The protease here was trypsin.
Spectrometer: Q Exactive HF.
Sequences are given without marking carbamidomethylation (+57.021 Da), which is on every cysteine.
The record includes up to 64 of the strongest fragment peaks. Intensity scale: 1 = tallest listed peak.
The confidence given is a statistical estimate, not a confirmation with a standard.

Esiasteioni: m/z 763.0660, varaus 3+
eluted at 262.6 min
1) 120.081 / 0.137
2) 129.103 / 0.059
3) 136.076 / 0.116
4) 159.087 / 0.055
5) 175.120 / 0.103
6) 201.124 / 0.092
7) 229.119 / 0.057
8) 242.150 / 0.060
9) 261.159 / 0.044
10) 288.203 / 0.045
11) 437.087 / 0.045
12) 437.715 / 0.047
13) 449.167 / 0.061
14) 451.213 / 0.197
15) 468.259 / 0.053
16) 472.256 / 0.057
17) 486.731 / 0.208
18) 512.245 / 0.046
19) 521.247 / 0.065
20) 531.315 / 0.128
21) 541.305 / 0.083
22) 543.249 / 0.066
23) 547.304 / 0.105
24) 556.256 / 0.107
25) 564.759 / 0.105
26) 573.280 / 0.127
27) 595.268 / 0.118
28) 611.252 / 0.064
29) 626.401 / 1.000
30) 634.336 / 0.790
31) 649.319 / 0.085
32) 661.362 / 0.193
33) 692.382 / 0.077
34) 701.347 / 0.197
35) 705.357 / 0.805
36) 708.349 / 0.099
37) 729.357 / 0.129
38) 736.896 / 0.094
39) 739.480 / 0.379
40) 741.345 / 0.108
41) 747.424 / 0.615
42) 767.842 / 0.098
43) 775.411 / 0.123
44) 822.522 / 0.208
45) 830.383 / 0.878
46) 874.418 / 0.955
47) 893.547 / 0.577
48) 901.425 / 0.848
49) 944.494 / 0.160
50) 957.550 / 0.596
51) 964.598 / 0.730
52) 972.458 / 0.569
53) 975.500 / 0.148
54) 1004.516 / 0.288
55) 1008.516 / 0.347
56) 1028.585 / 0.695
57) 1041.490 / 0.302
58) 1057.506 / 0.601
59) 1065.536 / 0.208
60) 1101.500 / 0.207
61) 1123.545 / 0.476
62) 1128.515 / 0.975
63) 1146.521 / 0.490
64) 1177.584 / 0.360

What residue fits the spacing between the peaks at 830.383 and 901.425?
The interval measures 71.042 and matches alanine (A), residue mass 71.037.

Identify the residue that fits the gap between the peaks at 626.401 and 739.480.
Between the peaks lies a gap of 113.079, matching leucine or isoleucine (L/I), for which the residue mass is 113.084.

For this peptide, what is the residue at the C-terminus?
The residue is arginine (R).

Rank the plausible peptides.
RGPFDAGEAASSLAAM[Oxidation]LPLLQR, probability 99%

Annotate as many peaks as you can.
120.081 = imm(F); 175.120 = y1; 201.124 = internal SL; 242.150 = internal LQ; 451.213 = b9^2+; 486.731 = b10^2+; 521.247 = b11-H2O^2+; 556.256 = b5-NH3; 564.759 = b12-H2O^2+; 573.280 = b5; 626.401 = y5; 739.480 = y6; 822.522 = y7-CH4SO; 830.383 = b8; 901.425 = b9; 957.550 = y8; 964.598 = y9-CH4SO; 972.458 = b10; 1128.515 = b12-H2O; 1146.521 = b12

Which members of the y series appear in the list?
y1, y5, y6 and y8.

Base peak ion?
The ion y5 gives the peak at m/z 626.401; it corresponds to the last 5 residues (PLLQR), charge 1+.

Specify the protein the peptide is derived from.
Leucine rich repeat protein (BN1205_097430, B6K924, Toxoplasma gondii), residues 1307 to 1328.